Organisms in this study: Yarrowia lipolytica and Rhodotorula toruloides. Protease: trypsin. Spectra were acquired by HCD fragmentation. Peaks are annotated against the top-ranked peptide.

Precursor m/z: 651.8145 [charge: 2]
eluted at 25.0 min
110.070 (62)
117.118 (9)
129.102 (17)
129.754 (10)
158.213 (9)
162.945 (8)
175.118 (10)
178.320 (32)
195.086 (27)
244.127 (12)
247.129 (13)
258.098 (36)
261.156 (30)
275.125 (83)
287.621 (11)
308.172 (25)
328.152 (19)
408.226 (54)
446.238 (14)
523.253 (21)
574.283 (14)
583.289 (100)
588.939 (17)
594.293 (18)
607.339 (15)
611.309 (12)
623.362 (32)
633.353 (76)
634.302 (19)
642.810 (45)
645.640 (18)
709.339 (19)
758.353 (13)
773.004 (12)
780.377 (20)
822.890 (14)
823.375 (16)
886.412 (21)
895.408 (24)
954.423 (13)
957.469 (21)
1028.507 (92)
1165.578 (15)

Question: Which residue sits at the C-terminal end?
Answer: K, lysine.

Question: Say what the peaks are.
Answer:
imm(H): 110.07
y(1)-H2O: 129.10
y(2)-NH3: 244.13
a(2): 247.13
y(2): 261.16
b(2): 275.13
b(3)-H2O: 328.15
y(3): 408.23
y(4): 523.25
y(10)-H2O 2+: 574.28
y(10) 2+: 583.29
y(5): 594.29
parent-H2O 2+: 642.81
b(6): 709.34
b(7): 780.38
b(8): 895.41
y(8): 957.47
y(9): 1028.51
y(10): 1165.58

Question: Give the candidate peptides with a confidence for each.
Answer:
1) HHATYVAN(deam)FNK (near certain, 99%)

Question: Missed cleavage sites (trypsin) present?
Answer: No, none.

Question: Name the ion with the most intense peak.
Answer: What appears at m/z 583.289 is y(10) 2+, namely the last 10 residues (HATYVANFNK), charge 2+.

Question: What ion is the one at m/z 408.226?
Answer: m/z 408.226, ion y(3), the last 3 residues (FNK), charge 1+.